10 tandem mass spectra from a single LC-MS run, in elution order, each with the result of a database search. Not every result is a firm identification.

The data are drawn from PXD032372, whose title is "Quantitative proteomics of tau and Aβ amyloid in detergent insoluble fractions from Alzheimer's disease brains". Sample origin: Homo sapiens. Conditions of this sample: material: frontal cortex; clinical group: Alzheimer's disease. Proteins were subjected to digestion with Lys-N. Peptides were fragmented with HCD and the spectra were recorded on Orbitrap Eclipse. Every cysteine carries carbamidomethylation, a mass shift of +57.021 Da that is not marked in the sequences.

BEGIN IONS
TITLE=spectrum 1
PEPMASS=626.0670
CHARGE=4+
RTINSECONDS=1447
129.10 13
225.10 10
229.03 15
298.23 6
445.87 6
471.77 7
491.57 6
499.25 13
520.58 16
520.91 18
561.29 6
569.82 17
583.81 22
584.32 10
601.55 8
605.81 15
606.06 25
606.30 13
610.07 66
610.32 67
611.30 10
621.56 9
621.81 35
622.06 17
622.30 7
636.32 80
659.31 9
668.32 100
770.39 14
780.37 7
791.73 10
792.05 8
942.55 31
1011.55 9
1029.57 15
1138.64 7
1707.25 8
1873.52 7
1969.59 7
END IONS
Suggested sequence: KTSRALVADSHPESERISM(ox)RQS - 60%
Peak annotations:
mz,ion
445.87,y11+++
471.77,b9++
491.57,y12+++
520.58,y13+++
520.91,y13+++ isotope
583.81,b11++
610.07,p-CH4SO++++
610.32,p-CH4SO++++ isotope
621.56,p-H2O++++
621.81,p-NH3++++
622.06,p-NH3++++ isotope
636.32,y11-CH4SO++
659.31,y11-H2O++
668.32,y11++
780.37,y13++
791.73,y21+++
942.55,b9
1011.55,b10-H2O
1029.57,b10

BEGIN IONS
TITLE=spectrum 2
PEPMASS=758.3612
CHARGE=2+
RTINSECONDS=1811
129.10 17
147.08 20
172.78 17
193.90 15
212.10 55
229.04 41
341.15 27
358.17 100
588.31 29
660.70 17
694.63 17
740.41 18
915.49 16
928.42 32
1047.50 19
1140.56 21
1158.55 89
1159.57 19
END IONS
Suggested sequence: KFSPGAPGGSGSQPNQ - 60%
Peak annotations:
mz,ion
147.08,y1
212.10,int PN
341.15,y3-NH3
358.17,y3
588.31,b6
928.42,y10
1140.56,b13-H2O
1158.55,b13

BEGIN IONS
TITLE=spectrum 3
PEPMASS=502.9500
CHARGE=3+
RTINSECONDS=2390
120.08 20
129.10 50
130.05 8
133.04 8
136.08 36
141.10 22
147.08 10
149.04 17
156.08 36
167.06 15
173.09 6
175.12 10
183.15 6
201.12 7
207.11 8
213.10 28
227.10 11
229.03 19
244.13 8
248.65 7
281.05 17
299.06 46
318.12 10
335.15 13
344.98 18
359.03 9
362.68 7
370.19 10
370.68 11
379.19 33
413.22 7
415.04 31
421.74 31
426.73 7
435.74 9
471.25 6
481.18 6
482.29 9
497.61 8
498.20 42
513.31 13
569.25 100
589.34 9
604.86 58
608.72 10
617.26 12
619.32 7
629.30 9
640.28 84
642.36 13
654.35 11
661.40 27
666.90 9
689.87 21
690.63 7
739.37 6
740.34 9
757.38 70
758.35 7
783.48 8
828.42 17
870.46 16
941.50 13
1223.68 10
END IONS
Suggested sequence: KAGLRVSAPEVSVGH - 90%
Peak annotations:
mz,ion
120.08,b3-H2O++
156.08,y1
213.10,y2
362.68,y7++
589.34,b12-H2O++
654.35,y13++
689.87,y14++
783.48,b8

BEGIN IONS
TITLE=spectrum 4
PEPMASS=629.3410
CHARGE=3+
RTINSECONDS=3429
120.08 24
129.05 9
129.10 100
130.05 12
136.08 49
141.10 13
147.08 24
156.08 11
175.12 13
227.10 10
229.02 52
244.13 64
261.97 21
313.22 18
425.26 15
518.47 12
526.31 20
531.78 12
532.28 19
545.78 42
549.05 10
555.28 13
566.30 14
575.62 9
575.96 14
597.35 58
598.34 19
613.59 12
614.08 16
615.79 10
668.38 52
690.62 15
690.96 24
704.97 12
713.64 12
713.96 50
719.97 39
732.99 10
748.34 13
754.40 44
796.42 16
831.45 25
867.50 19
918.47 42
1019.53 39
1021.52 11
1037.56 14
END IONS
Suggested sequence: KALPDTQITSYAATLHR - 99%
Peak annotations:
mz,ion
136.08,immonium Y
175.12,y1
244.13,int AAT
313.22,b3
425.26,y3
526.31,y4
597.35,y5
668.38,y6
754.40,b7
831.45,y7
867.50,b8
918.47,y8
1019.53,y9
1037.56,b10-H2O

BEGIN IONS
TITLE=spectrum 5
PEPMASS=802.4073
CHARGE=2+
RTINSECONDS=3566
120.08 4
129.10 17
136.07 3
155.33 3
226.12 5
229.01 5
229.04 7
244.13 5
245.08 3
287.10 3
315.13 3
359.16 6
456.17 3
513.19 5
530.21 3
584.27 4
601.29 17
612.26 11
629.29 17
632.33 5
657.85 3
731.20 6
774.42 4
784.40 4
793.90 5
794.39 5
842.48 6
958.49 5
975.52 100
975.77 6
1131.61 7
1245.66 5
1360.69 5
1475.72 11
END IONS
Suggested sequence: KDDNGVPFVRTIQD - 99%
Peak annotations:
mz,ion
120.08,immonium F
226.12,b2-H2O
244.13,b2
245.08,y2-NH3
287.10,int DNG
359.16,b3
456.17,b4-NH3
513.19,b5-NH3
530.21,b5
601.29,a6
612.26,b6-NH3
629.29,b6
632.33,y5
793.90,p-NH3++
958.49,y8-NH3
975.52,y8
1131.61,y10
1245.66,y11
1360.69,y12
1475.72,y13

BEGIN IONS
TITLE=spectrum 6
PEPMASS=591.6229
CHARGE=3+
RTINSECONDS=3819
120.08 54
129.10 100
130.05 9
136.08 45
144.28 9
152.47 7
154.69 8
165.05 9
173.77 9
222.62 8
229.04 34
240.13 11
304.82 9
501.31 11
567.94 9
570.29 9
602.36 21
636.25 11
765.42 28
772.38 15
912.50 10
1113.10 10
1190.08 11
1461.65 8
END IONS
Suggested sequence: KEMNDAATFYTNRVL - 90%
Peak annotations:
mz,ion
120.08,immonium F
136.08,immonium Y
240.13,b2-H2O
501.31,y4
602.36,y5
765.42,y6
912.50,y7

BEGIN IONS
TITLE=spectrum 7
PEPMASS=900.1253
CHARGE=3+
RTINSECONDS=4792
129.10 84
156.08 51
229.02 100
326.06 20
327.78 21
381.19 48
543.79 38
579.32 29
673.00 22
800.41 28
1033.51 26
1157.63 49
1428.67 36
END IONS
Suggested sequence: KQTLQSATVEAIEADEAIKGFSPQH - 90%
Peak annotations:
mz,ion
156.08,y1
381.19,y3
543.79,b10++
579.32,b11++
800.41,y7
1157.63,b11
1428.67,y13

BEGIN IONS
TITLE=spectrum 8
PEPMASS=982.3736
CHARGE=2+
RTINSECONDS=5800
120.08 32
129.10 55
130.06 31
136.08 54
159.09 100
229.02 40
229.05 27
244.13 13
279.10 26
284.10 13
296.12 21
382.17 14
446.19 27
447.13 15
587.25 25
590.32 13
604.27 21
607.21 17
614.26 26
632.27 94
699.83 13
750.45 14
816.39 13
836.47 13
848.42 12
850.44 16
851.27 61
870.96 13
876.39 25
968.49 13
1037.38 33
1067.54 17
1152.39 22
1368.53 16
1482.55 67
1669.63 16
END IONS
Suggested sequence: KDSDWPFCSDEDWNY - 90%
Peak annotations:
mz,ion
120.08,immonium F
136.08,immonium Y
159.09,immonium W
244.13,b2
279.10,y2-NH3
296.12,y2
446.19,b4
604.27,a5
614.26,b5-H2O
632.27,b5
876.39,b7
1482.55,b12

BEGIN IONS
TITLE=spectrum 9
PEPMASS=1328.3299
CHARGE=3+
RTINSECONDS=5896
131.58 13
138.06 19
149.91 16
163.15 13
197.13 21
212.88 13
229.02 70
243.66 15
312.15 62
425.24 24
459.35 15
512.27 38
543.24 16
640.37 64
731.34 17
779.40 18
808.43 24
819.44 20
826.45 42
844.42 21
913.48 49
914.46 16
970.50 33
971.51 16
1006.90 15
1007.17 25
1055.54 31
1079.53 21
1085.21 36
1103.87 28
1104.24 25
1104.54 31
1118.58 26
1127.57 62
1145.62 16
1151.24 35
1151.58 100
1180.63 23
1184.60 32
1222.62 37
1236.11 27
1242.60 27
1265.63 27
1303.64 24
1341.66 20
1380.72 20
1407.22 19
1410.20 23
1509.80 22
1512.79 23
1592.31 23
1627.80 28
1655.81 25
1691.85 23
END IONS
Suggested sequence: PVDLSKWSGPLSLQEVDEQPQHPLHVTYAGAAVDELG - 90%
Peak annotations:
mz,ion
197.13,b2
312.15,b3
425.24,b4
512.27,b5
640.37,b6
731.34,y8
808.43,b7-H2O
819.44,b15++
826.45,b7
913.48,b8
970.50,b9
1180.63,b11
1236.11,b22++
1509.80,b27++
1512.79,y15

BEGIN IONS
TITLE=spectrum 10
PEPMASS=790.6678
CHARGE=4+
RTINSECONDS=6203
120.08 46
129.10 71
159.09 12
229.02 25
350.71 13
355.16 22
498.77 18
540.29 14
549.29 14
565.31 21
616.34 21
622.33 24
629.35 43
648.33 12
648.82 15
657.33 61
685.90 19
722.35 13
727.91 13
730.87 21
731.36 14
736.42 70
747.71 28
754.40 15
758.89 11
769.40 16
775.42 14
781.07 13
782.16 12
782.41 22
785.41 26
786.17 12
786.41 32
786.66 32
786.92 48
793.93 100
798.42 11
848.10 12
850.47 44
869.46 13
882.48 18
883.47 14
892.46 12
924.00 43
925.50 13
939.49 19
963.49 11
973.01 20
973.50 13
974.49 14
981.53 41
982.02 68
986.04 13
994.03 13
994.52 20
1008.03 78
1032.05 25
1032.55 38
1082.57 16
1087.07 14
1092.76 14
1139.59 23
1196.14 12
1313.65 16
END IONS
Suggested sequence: KLNEHFLNTTDFLDTIKSNLDRALGRQ - 99%
Peak annotations:
mz,ion
120.08,immonium F
350.71,y6++
498.77,b8++
540.29,b9-H2O++
549.29,b9++
565.31,y10++
616.34,y16+++
622.33,b5
629.35,y11++
648.33,b11-H2O++
648.82,b11-NH3++
657.33,b11++
685.90,y12++
722.35,b12-NH3++
727.91,y13-NH3++
736.42,y13++
769.40,b6
782.41,b20+++
785.41,y14-NH3++
786.17,p-H2O++++
786.41,p-NH3++++
786.66,p-NH3++++ isotope
793.93,y14++
798.42,y7-NH3
850.47,y15++
882.48,b7
892.46,y23+++
924.00,y16++
973.01,y17-NH3++
973.50,y25+++
981.53,y17++
982.02,y17++ isotope
1032.05,y18++
1032.55,y18++ isotope
1082.57,y19++
1139.59,y20++
1196.14,y21++
1313.65,b11